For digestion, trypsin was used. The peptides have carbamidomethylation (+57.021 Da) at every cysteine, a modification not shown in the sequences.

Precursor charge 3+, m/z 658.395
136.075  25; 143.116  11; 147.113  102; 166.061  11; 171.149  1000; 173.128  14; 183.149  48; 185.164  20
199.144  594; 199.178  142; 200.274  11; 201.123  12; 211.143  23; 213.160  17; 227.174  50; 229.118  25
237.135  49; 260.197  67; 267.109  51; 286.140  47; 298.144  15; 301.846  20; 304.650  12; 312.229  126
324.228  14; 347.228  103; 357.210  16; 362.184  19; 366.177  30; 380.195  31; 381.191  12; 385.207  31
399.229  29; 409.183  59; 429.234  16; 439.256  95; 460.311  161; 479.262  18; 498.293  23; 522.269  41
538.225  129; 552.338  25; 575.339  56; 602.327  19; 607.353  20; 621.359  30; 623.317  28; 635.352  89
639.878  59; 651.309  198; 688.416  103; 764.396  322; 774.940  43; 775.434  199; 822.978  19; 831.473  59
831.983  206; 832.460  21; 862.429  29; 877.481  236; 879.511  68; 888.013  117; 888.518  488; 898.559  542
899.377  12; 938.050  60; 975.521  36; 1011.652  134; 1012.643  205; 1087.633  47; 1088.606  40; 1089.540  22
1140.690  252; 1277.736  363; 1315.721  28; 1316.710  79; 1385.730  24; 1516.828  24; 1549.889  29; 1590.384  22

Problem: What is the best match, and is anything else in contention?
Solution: VVLIGDVHELPILDLSIK - 99%

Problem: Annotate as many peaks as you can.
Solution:
- 171.149: a2
- 199.144: b2
- 898.559: y8
- 1277.736: y11
- 1140.690: y10
- 460.311: y4
- 199.178: int(LI-CO)
- 1011.652: y9
- 312.229: b3
- 888.013: y16 2+
- 347.228: y3
- 688.416: y6
- 147.113: y1
- 439.256: int(PILD)
- 879.511: y16-NH3 2+
- 260.197: y2
- 409.183: int(GDVH)
- 831.473: y15 2+
- 575.339: y5
- 267.109: int(HE)
- 227.174: int(LI)
- 237.135: int(VH)
- 183.149: int(LP-CO)
- 286.140: int(IGD)
- 774.940: y14 2+
- 385.207: int(IGDV)
- 380.195: int(HEL)
- 366.177: int(VHE)
- 229.118: int(LD)
- 552.338: int(PILDL)
- 211.143: int(LP)
- 185.164: int(VL-CO)
- 362.184: int(HEL-H2O)
- 822.978: y15-NH3 2+
- 479.262: int(VHEL)
- 213.160: int(VL)
- 429.234: int(LDLS)
- 173.128: int(LS-CO)
- 324.228: int(LPI)
- 201.123: int(LS)

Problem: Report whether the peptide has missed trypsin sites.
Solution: Zero.

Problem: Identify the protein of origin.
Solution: Vacuolar protein sorting-associated protein (SMACR_09548, A0A8S8ZY54), residues 1805 to 1822.